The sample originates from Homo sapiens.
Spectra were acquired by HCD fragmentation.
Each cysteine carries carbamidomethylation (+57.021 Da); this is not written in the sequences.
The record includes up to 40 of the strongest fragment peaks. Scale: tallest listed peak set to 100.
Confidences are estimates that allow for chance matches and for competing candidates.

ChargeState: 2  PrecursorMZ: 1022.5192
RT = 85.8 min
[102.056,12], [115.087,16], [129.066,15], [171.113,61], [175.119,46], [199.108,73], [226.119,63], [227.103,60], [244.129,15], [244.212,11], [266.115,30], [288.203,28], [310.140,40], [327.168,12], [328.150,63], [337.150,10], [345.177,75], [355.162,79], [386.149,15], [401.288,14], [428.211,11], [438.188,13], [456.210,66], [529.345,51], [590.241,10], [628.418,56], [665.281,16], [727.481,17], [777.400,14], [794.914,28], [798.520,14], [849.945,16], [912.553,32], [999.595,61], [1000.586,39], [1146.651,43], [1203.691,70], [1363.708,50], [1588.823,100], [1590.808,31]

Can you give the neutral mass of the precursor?
Multiplying (m/z − 1.00728) by 2 gives a neutral mass of 2043.024 Da.

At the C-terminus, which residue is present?
R = arginine.

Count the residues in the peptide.
18 residues in total.

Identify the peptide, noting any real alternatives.
TPEQPQCGFSNAVVQILR [0.99]

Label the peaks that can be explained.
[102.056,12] imm. E, [115.087,16] ?, [129.066,15] ?, [171.113,61] a2, [175.119,46] y1, [199.108,73] b2, [226.119,63] internal-QP, [227.103,60] internal-PE, [244.129,15] ?, [244.212,11] ?, [266.115,30] ?, [288.203,28] y2, [310.140,40] b3-H2O, [327.168,12] ?, [328.150,63] b3, [337.150,10] internal-PEQ-H2O, [345.177,75] ?, [355.162,79] internal-PEQ, [386.149,15] internal-PQC, [401.288,14] y3, [428.211,11] a4, [438.188,13] ?, [456.210,66] b4, [529.345,51] y4, [590.241,10] internal-PQCGF, [628.418,56] y5, [665.281,16] ?, [727.481,17] y6, [777.400,14] ?, [794.914,28] y14²⁺, [798.520,14] y7, [849.945,16] y15-H2O²⁺, [912.553,32] y8, [999.595,61] y9, [1000.586,39] ?, [1146.651,43] y10, [1203.691,70] y11, [1363.708,50] y12, [1588.823,100] y14, [1590.808,31] ?

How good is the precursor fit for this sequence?
m/z (calc) = 1022.5177; error = +1.5 ppm.

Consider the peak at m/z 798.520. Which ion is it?
The ion y7 gives the peak at m/z 798.520; it corresponds to the last 7 residues (AVVQILR), charge 1+.

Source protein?
Glutaredoxin-related protein 5, mitochondrial (GLRX5, Q86SX6), residues 61 to 78.